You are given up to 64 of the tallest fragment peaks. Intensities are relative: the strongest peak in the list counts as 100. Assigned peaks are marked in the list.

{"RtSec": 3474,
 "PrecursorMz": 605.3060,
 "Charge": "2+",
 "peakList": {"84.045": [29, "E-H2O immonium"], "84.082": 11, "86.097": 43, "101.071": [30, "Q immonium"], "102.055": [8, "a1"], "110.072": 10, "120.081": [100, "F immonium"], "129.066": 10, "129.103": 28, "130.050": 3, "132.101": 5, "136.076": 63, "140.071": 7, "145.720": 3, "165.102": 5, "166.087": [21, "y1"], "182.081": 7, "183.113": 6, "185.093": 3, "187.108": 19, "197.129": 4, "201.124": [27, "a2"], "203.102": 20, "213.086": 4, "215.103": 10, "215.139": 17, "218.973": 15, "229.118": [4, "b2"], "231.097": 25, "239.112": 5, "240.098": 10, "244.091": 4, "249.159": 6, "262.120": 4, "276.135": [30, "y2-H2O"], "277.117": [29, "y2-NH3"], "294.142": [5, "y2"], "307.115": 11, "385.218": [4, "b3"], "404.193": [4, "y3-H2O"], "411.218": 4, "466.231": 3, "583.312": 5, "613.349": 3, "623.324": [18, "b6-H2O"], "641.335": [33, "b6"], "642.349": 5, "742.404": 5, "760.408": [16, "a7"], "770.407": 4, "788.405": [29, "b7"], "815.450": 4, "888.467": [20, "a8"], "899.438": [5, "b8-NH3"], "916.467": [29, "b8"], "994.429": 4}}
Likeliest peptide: EVRQGAFQQF 99%
Mods: none; Share of listed intensity explained: 53%; Protein's organism: Homo sapiens

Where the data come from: The sample under study is from Homo sapiens. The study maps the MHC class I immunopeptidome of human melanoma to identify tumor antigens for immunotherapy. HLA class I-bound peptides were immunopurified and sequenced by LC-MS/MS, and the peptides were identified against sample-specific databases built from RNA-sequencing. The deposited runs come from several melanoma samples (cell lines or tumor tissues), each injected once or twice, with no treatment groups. Recorded for this sample: extract: MHC class I immunoprecipitated peptides. A protease was not used on the sample before the peptides were measured. Spectra were acquired on orbitrap.